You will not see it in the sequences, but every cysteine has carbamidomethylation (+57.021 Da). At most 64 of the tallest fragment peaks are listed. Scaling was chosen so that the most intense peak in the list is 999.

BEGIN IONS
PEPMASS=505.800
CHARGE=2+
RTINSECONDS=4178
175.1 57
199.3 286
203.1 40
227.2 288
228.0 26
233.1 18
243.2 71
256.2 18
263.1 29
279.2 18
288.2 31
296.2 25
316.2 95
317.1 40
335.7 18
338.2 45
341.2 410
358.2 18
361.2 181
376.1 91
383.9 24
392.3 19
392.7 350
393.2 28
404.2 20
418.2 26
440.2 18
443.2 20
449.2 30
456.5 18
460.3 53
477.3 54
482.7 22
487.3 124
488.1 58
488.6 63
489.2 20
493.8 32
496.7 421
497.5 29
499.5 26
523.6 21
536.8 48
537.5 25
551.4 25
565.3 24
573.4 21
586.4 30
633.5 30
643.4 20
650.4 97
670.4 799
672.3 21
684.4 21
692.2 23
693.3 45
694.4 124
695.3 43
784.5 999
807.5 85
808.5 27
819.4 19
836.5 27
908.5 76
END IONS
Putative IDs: {"LLNPLVGER": 0.99}
Theoretical neutral mass: 1009.5920 Da | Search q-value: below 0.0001 | Source protein: PKZILLA-1 giant polyketide synthase (PKZILLA-1, A0AB34IYJ6) | Measured neutral mass: 1009.585 Da
Peaks accounted for:
ion	m/z
y1	175.1
a2	199.3
b2	227.2
b3	341.2
y3	361.2
y7 2+	392.7
y4-NH3	443.2
y8 2+	449.2
y4	460.3
precursor-H2O 2+	496.7
b5	551.4
y5	573.4
b6-NH3	633.5
b6	650.4
y6	670.4
y7	784.5
b8	836.5

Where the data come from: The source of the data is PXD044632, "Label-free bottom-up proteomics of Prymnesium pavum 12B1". This one is from Prymnesium parvum. Recorded for this sample: strain: 12B1; material: lyophilized cell pellet; extract: tryptic peptides (urea/SDS lysate). Digestion of the proteins employed trypsin. Which instrument and fragmentation? Orbitrap Fusion and CID. Fragment tolerance: 0.5 m/z.